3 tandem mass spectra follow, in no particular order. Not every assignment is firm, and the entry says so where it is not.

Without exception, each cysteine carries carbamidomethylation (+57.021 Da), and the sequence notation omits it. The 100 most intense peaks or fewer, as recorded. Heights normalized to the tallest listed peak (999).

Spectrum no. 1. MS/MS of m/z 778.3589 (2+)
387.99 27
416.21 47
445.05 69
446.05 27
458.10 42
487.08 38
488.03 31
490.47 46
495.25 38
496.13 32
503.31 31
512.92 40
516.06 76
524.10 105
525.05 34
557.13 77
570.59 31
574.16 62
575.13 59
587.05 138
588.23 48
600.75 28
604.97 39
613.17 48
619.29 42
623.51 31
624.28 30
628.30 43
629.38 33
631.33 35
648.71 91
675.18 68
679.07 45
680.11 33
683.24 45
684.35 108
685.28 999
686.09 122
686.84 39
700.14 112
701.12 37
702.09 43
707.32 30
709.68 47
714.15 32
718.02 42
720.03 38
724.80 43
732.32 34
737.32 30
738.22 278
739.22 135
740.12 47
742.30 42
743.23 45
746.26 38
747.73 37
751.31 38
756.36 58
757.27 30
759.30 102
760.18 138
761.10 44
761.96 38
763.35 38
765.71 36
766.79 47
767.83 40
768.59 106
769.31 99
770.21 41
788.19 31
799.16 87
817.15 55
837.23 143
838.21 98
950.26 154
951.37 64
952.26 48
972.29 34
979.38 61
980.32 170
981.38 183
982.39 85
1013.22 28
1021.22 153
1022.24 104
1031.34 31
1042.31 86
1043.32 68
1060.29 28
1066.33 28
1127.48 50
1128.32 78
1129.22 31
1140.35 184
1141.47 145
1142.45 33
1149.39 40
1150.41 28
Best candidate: EEM(+15.99)GAALVDVYEGR as its M+1 isotope
Estimated probability: 99%
Modified residues: oxidation on M3
Molecular formula: C65H103N17O25S
Calculated mass: 1553.7032 Da
Organism: Ceratopteris richardii
Measured neutral mass: 1554.703 Da (M+1 peak)
Order not shown by the fragments: G4-A6, D9-V10, Y11-R14
What each peak is: y4 (524.10); y6 +DV (738.22); y7 +V (837.23); y8 +L (950.26); y11 +GAA (1149.39); y12 2+ +M(+15.99) (648.71); b8 (817.15); b10 +DV (1031.34); b3-H2O (387.99); b4-H2O (445.05); b5-H2O (516.06); b6-H2O (587.05); b7-H2O (700.14); b8-H2O (799.16); p-H2O 2+ (768.59); b4-H2O M+1 (446.05); y4 M+1 (525.05); b6-H2O M+1 (588.23); b7-H2O M+1 (701.12); y6 M+1 (739.22); y7 M+1 (838.21); y8 M+1 (951.37); y11 M+1 (1150.41)

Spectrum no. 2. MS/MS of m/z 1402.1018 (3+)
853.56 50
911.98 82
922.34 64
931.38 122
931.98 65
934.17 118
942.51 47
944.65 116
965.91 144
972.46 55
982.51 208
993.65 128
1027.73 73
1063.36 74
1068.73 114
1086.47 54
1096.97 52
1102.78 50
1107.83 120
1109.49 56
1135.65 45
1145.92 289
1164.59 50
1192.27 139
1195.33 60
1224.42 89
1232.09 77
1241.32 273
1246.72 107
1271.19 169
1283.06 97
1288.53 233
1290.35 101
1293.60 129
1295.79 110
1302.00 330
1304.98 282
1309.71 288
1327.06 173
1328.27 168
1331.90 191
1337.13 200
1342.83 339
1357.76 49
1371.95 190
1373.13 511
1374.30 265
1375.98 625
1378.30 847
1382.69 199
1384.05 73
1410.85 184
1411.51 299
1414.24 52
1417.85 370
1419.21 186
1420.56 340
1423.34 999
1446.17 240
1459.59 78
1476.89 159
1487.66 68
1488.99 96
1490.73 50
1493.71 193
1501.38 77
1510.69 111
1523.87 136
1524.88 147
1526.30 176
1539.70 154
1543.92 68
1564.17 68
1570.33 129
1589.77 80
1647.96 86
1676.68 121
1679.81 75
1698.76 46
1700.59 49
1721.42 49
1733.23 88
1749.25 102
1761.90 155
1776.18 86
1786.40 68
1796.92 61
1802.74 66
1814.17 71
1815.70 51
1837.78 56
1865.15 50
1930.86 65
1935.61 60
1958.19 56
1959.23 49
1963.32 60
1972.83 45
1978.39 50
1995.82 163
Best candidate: none found
Measured neutral mass: 4203.284 Da

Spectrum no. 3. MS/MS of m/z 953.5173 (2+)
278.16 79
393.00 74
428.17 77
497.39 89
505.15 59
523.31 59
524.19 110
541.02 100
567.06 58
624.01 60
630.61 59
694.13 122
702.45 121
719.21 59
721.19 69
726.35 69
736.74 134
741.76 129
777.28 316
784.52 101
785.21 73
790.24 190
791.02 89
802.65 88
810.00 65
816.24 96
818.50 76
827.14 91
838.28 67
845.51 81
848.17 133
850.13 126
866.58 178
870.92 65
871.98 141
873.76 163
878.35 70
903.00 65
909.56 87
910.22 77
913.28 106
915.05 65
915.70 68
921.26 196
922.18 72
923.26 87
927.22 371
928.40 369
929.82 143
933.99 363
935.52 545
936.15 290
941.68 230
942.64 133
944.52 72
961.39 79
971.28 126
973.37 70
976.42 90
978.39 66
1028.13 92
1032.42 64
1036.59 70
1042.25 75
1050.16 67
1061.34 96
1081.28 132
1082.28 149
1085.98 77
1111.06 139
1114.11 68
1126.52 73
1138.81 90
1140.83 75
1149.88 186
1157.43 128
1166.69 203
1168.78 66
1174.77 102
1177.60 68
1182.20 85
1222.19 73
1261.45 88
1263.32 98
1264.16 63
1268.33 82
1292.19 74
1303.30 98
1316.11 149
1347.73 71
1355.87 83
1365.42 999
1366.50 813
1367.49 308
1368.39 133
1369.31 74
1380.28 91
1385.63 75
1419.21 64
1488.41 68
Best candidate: PQTTIPVEIPQGPSTVNK
Estimated probability: 85%
Modified residues: none
Molecular formula: C84H140N22O28
Calculated mass: 1905.0207 Da
Organism: Ceratopteris richardii
Measured neutral mass: 1905.020 Da
Order not shown by the fragments: P1-T3, V7-I9, P10-G12, P13-K18
What each peak is: y9 (927.22); y12 +VEI (1268.33); y13 +P (1365.42); y15 2+ +TI (790.24); b4 (428.17); b5 +I (541.02); b12 (1261.45); y9-NH3 (910.22); b5-NH3 (524.19); b7-H2O (719.21); b8-H2O (848.17); b9-H2O (961.39); a8 (838.28); y13 M+1 (1366.50)

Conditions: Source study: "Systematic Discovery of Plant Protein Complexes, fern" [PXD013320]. Species sampled: Ceratopteris richardii. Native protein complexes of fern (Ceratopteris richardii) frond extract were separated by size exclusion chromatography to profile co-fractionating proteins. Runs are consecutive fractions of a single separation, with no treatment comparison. The digestion used trypsin. Spectra were acquired on Orbitrap Fusion. Low-resolution MS/MS; allow 0.5 m/z on fragment masses.